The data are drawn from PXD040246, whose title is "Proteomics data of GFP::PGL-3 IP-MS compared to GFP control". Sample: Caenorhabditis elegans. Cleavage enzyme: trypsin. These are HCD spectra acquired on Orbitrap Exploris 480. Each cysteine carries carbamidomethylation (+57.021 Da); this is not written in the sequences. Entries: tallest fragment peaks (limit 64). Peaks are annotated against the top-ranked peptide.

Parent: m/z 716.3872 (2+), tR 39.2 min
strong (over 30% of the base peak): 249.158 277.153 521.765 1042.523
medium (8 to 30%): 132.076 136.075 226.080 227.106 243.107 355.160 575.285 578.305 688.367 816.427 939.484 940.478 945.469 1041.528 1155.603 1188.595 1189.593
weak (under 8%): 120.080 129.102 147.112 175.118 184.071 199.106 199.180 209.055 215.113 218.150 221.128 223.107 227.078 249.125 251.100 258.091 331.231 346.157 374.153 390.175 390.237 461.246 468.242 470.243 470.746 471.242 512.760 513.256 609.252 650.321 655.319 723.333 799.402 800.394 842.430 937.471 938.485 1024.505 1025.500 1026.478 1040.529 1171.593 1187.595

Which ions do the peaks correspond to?
175.118 = y1, 461.246 = y4, 575.285 = y5, 688.367 = y6, 816.427 = y7, 945.469 = y8, 1042.523 = y9, 521.765 = y9^2+, 1155.603 = y10, 578.305 = y10^2+, 277.153 = b2, 390.237 = b3, 799.402 = y7-17, 1024.505 = y9-18, 1025.500 = y9-17, 512.760 = y9-18^2+, 513.256 = y9-17^2+, 249.158 = a2, 355.160 = PEQ internal, 468.242 = LPEQ internal, 136.075 = immonium Y

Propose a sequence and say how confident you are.
YLLPEQLNNTAR (0.90)

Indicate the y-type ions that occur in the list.
y1, y4, y5, y6, y7, y8, y9 and y10.

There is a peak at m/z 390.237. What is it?
For m/z 390.237, the assignment is b3: the first 3 residues (YLL), charge 1+.